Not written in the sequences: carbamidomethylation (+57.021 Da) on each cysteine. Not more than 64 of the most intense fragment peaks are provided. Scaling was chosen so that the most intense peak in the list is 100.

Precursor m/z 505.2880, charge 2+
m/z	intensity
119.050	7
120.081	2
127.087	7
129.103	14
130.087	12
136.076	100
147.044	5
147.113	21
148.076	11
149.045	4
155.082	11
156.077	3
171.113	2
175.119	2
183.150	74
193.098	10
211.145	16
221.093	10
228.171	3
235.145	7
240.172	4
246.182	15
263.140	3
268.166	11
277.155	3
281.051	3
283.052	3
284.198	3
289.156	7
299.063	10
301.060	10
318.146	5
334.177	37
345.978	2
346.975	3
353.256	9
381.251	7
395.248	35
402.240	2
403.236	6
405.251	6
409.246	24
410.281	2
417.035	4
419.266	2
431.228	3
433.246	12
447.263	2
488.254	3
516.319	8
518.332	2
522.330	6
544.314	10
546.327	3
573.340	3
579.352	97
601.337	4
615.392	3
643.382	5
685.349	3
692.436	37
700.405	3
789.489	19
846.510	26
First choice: YGPIGIYVK (99%)
PTMs: none; Molecular formula: C50H76N10O12; Calculated mass: 1008.5644 Da; Matched intensity: 84%; Bond coverage: 8 of 8; From protein: Pro-interleukin-16 (IL16, Q14005); Residues: 239-247; Stretches of unproven order: none
Peaks accounted for:
m/z 127.087: int. GP-CO
m/z 129.103: y1-H2O
m/z 130.087: y1-NH3
m/z 136.076: imm Y
m/z 147.113: y1
m/z 155.082: int. GP
m/z 171.113: int. IG
m/z 183.150: int. PI-CO
m/z 193.098: a2
m/z 211.145: int. PI
m/z 221.093: b2
m/z 228.171: y2-H2O
m/z 235.145: int. YV-CO
m/z 246.182: y2
m/z 263.140: int. YV
m/z 268.166: int. GPI
m/z 277.155: int. IY
m/z 284.198: int. IGI
m/z 318.146: b3
m/z 334.177: int. GIY
m/z 381.251: int. PIGI
m/z 395.248: y7²⁺
m/z 403.236: a4
m/z 409.246: y3
m/z 431.228: b4
m/z 433.246: int. GIYV
m/z 447.263: int. IGIY
m/z 488.254: b5
m/z 522.330: y4
m/z 544.314: int. PIGIY
m/z 573.340: a6
m/z 579.352: y5
m/z 601.337: b6
m/z 643.382: int. PIGIYV
m/z 692.436: y6
m/z 789.489: y7
m/z 846.510: y8

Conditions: Organism: Homo sapiens. Fragmentation type: HCD.